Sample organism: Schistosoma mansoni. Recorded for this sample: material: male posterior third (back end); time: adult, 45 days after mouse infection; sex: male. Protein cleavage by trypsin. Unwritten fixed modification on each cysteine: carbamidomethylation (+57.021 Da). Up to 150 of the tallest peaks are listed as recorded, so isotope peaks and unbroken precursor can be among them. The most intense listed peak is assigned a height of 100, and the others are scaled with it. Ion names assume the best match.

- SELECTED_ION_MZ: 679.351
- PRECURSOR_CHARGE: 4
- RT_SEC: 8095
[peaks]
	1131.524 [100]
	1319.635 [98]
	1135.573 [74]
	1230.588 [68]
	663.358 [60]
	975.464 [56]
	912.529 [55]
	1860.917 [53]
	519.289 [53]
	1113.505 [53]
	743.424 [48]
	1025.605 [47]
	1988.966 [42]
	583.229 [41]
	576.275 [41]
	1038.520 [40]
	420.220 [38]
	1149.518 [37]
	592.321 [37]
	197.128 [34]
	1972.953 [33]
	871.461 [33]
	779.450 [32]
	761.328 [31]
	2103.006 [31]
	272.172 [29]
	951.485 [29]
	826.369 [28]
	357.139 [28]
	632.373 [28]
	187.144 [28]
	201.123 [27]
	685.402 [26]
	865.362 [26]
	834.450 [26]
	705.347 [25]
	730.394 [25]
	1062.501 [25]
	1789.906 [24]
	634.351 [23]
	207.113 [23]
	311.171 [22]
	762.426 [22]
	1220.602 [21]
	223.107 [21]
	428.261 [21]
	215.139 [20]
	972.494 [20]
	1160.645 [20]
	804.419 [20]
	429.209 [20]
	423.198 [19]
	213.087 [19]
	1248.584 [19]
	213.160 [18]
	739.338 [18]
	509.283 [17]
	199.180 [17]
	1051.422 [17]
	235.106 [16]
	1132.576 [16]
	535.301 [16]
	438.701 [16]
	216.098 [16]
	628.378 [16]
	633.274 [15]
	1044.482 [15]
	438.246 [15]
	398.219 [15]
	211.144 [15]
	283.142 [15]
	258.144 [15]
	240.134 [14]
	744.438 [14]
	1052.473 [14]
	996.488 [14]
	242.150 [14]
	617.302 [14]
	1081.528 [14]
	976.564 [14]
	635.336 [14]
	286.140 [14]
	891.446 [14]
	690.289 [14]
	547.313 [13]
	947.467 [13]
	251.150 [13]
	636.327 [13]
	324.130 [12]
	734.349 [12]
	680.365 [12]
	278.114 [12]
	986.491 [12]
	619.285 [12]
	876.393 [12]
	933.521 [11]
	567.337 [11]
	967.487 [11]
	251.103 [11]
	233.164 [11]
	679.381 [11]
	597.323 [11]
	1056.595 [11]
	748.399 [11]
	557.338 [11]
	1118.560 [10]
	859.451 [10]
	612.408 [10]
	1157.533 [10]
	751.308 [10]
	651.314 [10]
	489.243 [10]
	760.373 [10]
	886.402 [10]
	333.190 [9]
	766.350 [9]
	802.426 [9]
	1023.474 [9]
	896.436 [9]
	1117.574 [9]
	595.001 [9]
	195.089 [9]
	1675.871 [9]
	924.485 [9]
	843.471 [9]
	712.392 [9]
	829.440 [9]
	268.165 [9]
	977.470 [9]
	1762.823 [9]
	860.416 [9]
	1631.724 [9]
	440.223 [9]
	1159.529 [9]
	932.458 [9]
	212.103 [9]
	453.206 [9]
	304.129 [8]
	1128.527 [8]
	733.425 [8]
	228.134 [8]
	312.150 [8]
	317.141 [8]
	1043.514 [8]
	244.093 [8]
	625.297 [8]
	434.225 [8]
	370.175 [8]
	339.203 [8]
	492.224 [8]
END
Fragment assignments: y3 at 333.190 | y4 at 420.220 | y5 at 519.289 | y6 at 632.373 | y9 at 951.485 | y10 at 1038.520 | y11 at 1135.573 | b2 at 215.139 | b6 at 625.297 | b8 at 876.393 | b8 2+ at 438.701 | b9 at 975.464 | b10 at 1062.501 | b11 at 1149.518 | b12 at 1248.584 | b13 at 1319.635 | y11-H2O at 1117.574 | b2-H2O at 197.128 | b10-H2O at 1044.482 | b11-H2O at 1131.524 | b12-H2O at 1230.588 | b13-H2O 2+ at 651.314 | a2 at 187.144 | a9 at 947.467 | a12 at 1220.602 | internal-SVA-H2O at 240.134 | internal-SVA at 258.144 | internal-PSGD at 357.139
ID: TLTGHDHNVSSVAFLPSGDFLVSASR (0.90)
Elemental formula: C119H184N34O39 | Calculated monoisotopic mass: 2713.3460 Da | Matched intensity: 30% | Bond coverage: 15 of 25 | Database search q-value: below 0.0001 | Observed mass: 2713.375 Da | Residues the ladder does not order: T1-L2, T3-D6, H7-N8, F14-L15, G18-F20, A24-R26